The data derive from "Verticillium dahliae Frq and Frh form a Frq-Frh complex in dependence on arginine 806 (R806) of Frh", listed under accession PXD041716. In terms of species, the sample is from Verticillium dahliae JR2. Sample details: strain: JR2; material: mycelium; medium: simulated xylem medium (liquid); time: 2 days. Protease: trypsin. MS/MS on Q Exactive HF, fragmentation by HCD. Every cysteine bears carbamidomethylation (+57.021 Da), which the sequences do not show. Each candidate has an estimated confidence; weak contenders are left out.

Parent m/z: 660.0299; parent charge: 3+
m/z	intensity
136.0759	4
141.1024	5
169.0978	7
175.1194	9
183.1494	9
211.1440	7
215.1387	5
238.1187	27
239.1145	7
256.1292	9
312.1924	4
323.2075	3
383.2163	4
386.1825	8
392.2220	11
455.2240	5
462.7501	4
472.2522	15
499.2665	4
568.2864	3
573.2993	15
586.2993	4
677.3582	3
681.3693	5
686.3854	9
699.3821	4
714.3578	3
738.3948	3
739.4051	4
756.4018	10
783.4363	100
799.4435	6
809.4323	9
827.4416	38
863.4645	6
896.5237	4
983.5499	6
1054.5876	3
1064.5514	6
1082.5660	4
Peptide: THFLSLGAPASLPLTPAER
P(correct): 0.99
Matched intensity: 94%
Bond coverage: 15 of 18
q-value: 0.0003
Residues the ladder does not order: T1-H2, P16-E18
Ion assignments: 141.10 = int(AP-CO), 169.10 = int(AP), 175.12 = y1+, 183.15 = int(LP-CO), 211.14 = int(LP), 215.14 = int(LT), 238.12 = int(PAS-H2O), 239.11 = b2+, 256.13 = int(PAS), 312.19 = int(PLT), 383.22 = y7-H2O++, 386.18 = b3+, 392.22 = y7++, 455.22 = y4-NH3+, 462.75 = b9++, 472.25 = y4+, 499.27 = b4+, 568.29 = b5-H2O+, 573.30 = y5+, 586.30 = b5+, 681.37 = b6-H2O+, 686.39 = y6+, 699.38 = b6+, 738.39 = b7-H2O+, 756.40 = b7+, 783.44 = y7+, 799.44 = a8+, 809.43 = b8-H2O+, 827.44 = b8+, 896.52 = y8+, 983.55 = y9+, 1054.59 = y10+, 1064.55 = b11-H2O+, 1082.57 = b11+